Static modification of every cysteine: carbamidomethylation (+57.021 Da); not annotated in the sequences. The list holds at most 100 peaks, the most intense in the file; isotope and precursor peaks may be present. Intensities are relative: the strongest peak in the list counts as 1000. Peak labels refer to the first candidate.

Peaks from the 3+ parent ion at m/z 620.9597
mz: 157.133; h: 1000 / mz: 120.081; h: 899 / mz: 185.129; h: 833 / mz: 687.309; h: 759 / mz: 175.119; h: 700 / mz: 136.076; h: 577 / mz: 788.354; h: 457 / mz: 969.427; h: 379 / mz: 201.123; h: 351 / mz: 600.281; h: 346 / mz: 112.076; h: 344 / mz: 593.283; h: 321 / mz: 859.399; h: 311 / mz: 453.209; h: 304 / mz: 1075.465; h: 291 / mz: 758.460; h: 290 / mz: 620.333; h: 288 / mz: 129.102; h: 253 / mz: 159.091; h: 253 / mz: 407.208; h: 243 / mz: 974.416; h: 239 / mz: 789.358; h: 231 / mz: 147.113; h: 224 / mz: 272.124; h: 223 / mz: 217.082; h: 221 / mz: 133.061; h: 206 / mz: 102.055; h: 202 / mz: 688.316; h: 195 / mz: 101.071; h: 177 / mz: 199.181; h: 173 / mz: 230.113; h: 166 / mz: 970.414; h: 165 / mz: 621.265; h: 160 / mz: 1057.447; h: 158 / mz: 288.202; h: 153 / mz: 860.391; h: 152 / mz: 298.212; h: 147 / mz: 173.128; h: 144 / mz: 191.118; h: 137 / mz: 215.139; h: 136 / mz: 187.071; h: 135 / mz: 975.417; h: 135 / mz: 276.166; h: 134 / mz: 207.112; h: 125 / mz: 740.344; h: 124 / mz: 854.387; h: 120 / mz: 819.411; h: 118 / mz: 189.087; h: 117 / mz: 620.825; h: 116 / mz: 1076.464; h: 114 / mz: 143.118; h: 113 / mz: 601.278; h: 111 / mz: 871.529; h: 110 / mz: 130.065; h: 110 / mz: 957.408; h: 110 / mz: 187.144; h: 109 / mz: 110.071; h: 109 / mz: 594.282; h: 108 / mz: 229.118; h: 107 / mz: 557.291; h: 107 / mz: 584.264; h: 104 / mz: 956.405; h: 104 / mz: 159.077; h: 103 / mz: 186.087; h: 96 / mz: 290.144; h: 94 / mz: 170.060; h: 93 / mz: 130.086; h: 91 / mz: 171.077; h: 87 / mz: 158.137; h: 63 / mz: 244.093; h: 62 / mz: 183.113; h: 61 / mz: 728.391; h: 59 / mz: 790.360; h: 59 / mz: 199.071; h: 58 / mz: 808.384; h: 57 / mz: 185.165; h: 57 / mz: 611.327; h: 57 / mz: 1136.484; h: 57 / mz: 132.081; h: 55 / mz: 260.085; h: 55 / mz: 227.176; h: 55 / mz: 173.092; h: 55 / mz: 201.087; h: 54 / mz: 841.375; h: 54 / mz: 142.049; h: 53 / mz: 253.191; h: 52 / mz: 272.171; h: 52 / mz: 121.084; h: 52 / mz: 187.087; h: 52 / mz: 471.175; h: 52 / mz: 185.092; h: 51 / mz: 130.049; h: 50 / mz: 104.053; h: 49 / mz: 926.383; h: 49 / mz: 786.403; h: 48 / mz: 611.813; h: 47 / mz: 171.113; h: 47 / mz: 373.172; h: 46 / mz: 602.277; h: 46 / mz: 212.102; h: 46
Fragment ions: immonium Q 101.071, immonium F 120.081, immonium F 13C 121.084, immonium Y 136.076, a2 157.133, a2 13C 158.137, int. DA-CO 159.077, int. TS-H2O 171.077, int. AT 173.092, int. LS-CO 173.128, y1 175.119, int. LS-H2O 183.113, b2 185.129, int. DA 187.071, int. TS 189.087, int. DT-H2O 199.071, int. LL-CO 199.181, int. LS 201.123, int. TQ-H2O 212.102, int. DT 217.082, int. LL 227.176, int. TQ 230.113, int. SGD 260.085, y2 290.144, b3 298.212, int. LSGD 373.172, y3 453.209, b6 557.291, y4 600.281, y4 13C 601.278, y4 13C2 602.277, y5 687.309, y5 13C 688.316, b8 786.403, y6 788.354, y6 13C 789.358, y6 13C2 790.360, y7-H2O 841.375, y7 859.399, y8-H2O 956.405, y8-NH3 957.408, y8 974.416, y8 13C 975.417, y9-H2O 1057.447, y9 1075.465, y9 13C 1076.464
Possible sequences:
1) ALLSGDTQTDATSFYDR (confidence 0.99)
Chemical formula: C79H121N21O31
Monoisotopic mass: 1859.8537 Da
Share of listed intensity explained: 60%
Protein match: Glucosidase 2 subunit beta (PRKCSH, P14314)
Species: Homo sapiens
Observed mass: 1859.857 Da

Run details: Source species: Homo sapiens. Fragmentation type: HCD.